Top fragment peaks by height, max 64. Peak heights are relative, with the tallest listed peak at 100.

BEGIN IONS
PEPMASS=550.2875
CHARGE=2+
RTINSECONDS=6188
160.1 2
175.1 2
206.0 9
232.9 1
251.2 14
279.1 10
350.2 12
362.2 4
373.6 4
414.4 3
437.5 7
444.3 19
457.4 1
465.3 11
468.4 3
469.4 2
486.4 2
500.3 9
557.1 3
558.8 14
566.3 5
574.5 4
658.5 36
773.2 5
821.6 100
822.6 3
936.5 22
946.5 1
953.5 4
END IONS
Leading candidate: YDYDVALIK, firm
PTMs: none; Elemental formula: C52H78N10O16; Theoretical neutral mass: 1098.5597 Da; Share of listed intensity explained: 68%; Bonds covered: 6 of 8; Protein match: Complement factor B (CFB, P00751); Species: Homo sapiens; Peptide ends: one end was not made by the enzyme
Assignments: 821.6 y7 | 658.5 y6 | 936.5 y8 | 444.3 y4 | 251.2 a2 | 279.1 b2 | 953.5 b8 | 822.6 y7 isotope | 414.4 a3 | 557.1 b4

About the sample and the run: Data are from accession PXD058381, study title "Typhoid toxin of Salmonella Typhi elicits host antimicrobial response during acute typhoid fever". Species sampled: Homo sapiens. Plasma immunodepleted of 14 abundant proteins (MARS-14), acetone precipitated, S-Trap trypsin digestion; nanoLC (125 min gradient, C18) on Orbitrap Elite, label-free quantification with MaxQuant. Recorded for this sample: material: blood plasma, immunodepleted of 14 abundant proteins. enzyme=trypsin. The measurements used LTQ Orbitrap Elite as the mass spectrometer and CID for fragmentation. Fragment m/z values are accurate only to about 0.5.